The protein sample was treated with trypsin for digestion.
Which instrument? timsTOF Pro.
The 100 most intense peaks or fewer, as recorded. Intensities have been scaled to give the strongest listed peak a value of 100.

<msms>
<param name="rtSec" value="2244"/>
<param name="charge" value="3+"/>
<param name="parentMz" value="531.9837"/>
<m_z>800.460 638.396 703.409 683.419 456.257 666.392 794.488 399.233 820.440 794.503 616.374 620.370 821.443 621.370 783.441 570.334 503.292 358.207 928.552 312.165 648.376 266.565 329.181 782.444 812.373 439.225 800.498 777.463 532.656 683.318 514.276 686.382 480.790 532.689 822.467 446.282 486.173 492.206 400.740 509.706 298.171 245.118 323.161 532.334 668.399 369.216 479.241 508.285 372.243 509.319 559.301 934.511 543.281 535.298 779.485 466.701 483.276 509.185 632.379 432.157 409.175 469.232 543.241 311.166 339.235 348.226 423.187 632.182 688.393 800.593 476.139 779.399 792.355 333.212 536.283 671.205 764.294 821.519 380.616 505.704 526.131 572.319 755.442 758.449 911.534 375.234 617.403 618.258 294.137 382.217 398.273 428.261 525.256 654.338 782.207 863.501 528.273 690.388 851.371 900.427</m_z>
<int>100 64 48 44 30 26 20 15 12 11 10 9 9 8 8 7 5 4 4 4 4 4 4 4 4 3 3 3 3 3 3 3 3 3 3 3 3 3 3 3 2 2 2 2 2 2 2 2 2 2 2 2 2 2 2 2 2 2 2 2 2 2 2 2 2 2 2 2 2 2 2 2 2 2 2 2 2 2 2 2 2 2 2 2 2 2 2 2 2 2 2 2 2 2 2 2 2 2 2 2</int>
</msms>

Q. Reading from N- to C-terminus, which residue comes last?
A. Residue: arginine (R).

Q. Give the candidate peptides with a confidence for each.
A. RLEGPLKPSLQSIR
ID confidence: 0.99

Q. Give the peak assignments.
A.
  800.460 y7
  638.396 a6
  703.409 y6
  456.257 b4
  666.392 b6
  794.488 b7
  399.233 b3
  616.374 y5
  783.441 y7-NH3
  503.292 y4
  358.207 y3-NH3
  928.552 y8
  648.376 b6-H2O
  329.181 int SLQ
  782.444 y7-H2O
  439.225 b4-NH3
  777.463 b7-NH3
  686.382 y6-NH3
  480.790 b9-H2O(2+)
  400.740 y7(2+)
  535.298 b5-H2O
  339.235 int PLK
  536.283 b5-NH3
  911.534 y8-NH3
  375.234 y3
  428.261 a4

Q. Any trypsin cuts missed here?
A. 1 altogether: after R1.

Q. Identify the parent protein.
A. Prominin 2 (LOC115194040, A0A674C9C0, Salmo trutta), residues 246 to 259.

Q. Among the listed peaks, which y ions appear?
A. y3, y4, y5, y6, y7 and y8.